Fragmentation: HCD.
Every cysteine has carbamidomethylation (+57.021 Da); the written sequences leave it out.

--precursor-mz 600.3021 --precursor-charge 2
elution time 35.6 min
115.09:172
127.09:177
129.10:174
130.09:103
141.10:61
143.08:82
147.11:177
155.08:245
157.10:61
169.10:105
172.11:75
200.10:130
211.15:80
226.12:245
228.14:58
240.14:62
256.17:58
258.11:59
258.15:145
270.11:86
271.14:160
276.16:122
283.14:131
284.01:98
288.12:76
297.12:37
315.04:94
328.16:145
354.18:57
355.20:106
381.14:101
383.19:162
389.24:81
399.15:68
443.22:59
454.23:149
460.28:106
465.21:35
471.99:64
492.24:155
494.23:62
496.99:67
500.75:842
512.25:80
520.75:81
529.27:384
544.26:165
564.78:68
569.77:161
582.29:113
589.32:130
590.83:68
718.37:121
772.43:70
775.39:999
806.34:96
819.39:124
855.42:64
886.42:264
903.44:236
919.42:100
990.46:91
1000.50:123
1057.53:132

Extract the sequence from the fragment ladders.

The neutral mass calculated from the precursor m/z 600.3021 and charge 2+ is 1198.590 Da.

From a start of water plus a proton (19.018), the y ions read from the C-terminal end:
y1 147.11: +128.09 = K
y2 276.16: +129.05 = E
y3 389.24: +113.08 = L/I
y4 460.28: +71.04 = A
y5 589.32: +129.04 = E
y6 718.37: +129.05 = E
y7 775.39: +57.02 = G
y8 903.44: +128.05 = Q
y9 1000.50: +97.06 = P
y10 1057.53: +57.03 = G
Interval from the last y ion to the full peptide (MH+): 142.07 = maybe A + A

Stepping through the b ions from the N-terminus, beginning from a proton (1.007):
b2 143.08: +142.07 = maybe A + A
b3 200.10: +57.02 = G

Reading, N- to C-terminus: {142.07}GPQGEEALEK (unresolved stretches are given as masses). Any L could be I.

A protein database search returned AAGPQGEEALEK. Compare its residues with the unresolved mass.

AA weighs 142.074, for the gap of 142.07.
Its calculated mass is 1198.583 Da, and the precursor gives 1198.590.

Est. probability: 99%
Fragment ions: a2 115.09, internal GP-CO 127.09, y1-H2O 129.10, y1-NH3 130.09, b2 143.08, y1 147.11, internal GP 155.08, a3 172.11, b3 200.10, internal PQ 226.12, y2-H2O 258.15, y2 276.16, internal GPQ 283.14, internal AGPQ 354.18, y3 389.24, y8-H2O^2+ 443.22, y4 460.28, b6-NH3 465.21, y9-NH3^2+ 492.24, y9^2+ 500.75, y10-NH3^2+ 520.75, y10^2+ 529.27, y11^2+ 564.78, y5 589.32, y6 718.37, y7 775.39, y8-NH3 886.42, y8 903.44, y9 1000.50, y10 1057.53